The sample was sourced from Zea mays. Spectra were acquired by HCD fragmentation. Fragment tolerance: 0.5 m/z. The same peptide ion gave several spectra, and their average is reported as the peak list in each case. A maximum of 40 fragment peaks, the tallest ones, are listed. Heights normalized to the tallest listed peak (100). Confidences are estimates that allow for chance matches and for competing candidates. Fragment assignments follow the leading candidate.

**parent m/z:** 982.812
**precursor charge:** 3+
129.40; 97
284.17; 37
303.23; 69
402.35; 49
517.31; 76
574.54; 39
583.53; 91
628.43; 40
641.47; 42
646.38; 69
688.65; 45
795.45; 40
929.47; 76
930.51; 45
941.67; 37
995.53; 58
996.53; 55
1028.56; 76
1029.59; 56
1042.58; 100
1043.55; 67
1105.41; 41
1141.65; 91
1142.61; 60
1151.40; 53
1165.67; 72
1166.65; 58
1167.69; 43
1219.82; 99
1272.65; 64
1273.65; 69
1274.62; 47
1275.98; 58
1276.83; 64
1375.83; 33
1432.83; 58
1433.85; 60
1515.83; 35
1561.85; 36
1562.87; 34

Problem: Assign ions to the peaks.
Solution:
1042.58 b10
1141.65 b11
583.53 y10++
1028.56 y9
517.31 b5
929.47 b9
1165.67 y10
646.38 b6
1043.55 b10 iso1
1272.65 b12
1142.61 b11 iso1
1433.85 y13 iso1
1166.65 y10 iso1
1432.83 y13
1275.98 b24++
1029.59 y9 iso1
1151.40 y21++
402.35 b4
688.65 y12++
930.51 b9 iso1
641.47 y5
941.67 y8
1561.85 y14
1562.87 y14 iso1
1375.83 y12

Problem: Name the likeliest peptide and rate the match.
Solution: KGTDDEPGEIVMIEGPIHSSNVMLYSK
Match confidence: confident, 99%

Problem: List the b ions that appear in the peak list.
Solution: b4, b5, b6, b9, b10, b11, b12 and b24.

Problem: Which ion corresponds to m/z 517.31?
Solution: m/z 517.31 corresponds to b5, i.e. the first 5 residues (KGTDD), charge 1+.

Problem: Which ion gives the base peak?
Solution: The peak at m/z 1042.58 is assigned to b10, which represents the first 10 residues (KGTDDEPGEI), charge 1+.